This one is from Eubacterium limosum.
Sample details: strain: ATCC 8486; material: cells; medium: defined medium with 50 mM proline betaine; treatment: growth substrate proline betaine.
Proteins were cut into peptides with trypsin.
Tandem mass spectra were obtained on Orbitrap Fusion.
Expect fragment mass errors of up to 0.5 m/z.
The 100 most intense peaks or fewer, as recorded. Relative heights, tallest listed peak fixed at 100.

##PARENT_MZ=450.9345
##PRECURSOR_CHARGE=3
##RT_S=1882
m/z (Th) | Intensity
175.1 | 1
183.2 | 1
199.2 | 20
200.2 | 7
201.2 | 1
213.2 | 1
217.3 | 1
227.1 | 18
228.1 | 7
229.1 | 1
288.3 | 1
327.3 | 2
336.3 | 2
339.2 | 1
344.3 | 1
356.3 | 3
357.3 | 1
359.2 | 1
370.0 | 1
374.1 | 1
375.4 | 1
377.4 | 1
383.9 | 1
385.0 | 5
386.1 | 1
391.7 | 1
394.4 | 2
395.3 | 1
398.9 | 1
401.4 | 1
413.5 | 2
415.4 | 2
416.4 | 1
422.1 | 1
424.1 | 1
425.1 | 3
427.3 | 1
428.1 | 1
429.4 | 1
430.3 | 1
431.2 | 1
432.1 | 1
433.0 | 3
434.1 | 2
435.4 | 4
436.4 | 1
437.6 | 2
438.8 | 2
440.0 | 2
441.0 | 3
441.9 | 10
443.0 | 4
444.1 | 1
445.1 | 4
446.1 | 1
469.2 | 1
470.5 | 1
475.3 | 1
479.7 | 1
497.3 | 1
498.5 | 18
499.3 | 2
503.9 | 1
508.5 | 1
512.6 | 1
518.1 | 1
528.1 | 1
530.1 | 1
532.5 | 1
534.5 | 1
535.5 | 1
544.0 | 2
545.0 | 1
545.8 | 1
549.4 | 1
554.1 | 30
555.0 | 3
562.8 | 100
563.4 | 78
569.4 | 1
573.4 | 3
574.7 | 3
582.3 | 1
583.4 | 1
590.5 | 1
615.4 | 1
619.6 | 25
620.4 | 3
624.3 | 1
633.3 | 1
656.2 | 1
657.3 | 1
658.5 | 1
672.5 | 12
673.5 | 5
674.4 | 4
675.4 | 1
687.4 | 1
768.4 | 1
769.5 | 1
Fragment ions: 562.8 = y9^2, 554.1 = y9-18^2, 619.6 = y10^2, 199.2 = a2, 498.5 = y8^2, 227.1 = b2, 441.9 = y7^2, 385.0 = y6^2, 445.1 = parent-18^3, 435.4 = y3, 356.3 = b3, 436.4 = y3 isotope, 357.3 = b3 isotope
Plausible peptides: {"LLEINPHVFLR": 0.99}
Modified residues: none
Elemental formula: C64H103N17O15
Precursor mass error: -0.2 ppm
Matched intensity: 52%
Bonds covered: 6 of 10
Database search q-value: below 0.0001
Protein's organism: Eubacterium limosum
Precursor neutral mass: 1349.782 Da